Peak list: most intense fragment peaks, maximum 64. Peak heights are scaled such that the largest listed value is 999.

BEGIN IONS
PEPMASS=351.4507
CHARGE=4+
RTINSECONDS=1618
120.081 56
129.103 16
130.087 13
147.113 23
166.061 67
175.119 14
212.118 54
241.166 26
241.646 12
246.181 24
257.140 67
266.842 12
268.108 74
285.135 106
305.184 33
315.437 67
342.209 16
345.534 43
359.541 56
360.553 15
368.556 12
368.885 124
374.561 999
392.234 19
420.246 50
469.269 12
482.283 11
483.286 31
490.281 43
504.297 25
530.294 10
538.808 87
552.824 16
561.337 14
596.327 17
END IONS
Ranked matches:
1. DWRKKGAVTDVK, probability 60%
Observed mass: 1401.774 Da
Interpreted peaks:
y(1)+ 147.113
y(2)+ 246.181
y(1)-H2O+ 129.103
y(1)-NH3+ 130.087

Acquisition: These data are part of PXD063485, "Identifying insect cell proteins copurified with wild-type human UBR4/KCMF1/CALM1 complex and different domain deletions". Sample source (organism): Trichoplusia ni. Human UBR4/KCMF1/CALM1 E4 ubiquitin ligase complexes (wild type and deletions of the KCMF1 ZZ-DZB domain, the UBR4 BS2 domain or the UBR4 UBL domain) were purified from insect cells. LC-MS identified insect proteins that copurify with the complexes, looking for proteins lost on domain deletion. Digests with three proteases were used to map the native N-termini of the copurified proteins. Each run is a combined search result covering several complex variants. Sample conditions: strain: High Five cells; material: purified recombinant human UBR4/KCMF1/CALM1 complex with copurified insect proteins; extract: HisTrap affinity and size-exclusion purification. enzyme=Asp-N. Spectra were recorded on Orbitrap Exploris 480 using HCD fragmentation.